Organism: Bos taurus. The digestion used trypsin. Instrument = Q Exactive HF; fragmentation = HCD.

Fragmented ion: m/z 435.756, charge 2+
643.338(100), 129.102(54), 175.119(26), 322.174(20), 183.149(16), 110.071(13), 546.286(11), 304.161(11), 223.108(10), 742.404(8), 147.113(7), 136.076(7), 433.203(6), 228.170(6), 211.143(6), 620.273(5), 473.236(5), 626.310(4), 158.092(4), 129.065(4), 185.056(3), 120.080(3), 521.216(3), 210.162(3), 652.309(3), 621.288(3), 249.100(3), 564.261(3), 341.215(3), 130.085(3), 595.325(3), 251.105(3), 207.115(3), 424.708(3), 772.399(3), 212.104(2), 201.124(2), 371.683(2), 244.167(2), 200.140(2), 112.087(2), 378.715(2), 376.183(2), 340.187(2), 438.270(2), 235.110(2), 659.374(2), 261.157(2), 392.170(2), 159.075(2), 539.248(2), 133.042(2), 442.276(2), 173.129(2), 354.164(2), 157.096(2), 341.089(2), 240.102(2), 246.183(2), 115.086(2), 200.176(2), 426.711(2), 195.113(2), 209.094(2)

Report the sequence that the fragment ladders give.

Converting the precursor at m/z 435.756 (2+) to neutral mass gives 869.497 Da.

Starting from water plus a proton (19.018), the y series reads from the C-terminus:
y1 175.119: +156.101 = R
y2 304.161: +129.042 = E
y3 433.203: +129.042 = E
y4 546.286: +113.083 = L/I
y5 643.338: +97.052 = P
y6 742.404: +99.066 = V
How far from the last y ion to MH+? 128.10 = K

The peptide comes out as KVPLEER, calculated mass 869.497 Da. Note that the steps do not separate L from I.

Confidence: 0.99
Annotation: 112.087 (immonium R-NH3), 158.092 (y1-NH3), 175.119 (y1), 200.176 (a2), 210.162 (b2-H2O), 211.143 (b2-NH3), 228.170 (b2), 304.161 (y2), 322.174 (y5++), 340.187 (b6-NH3++), 433.203 (y3), 546.286 (y4), 626.310 (y5-NH3), 643.338 (y5), 742.404 (y6)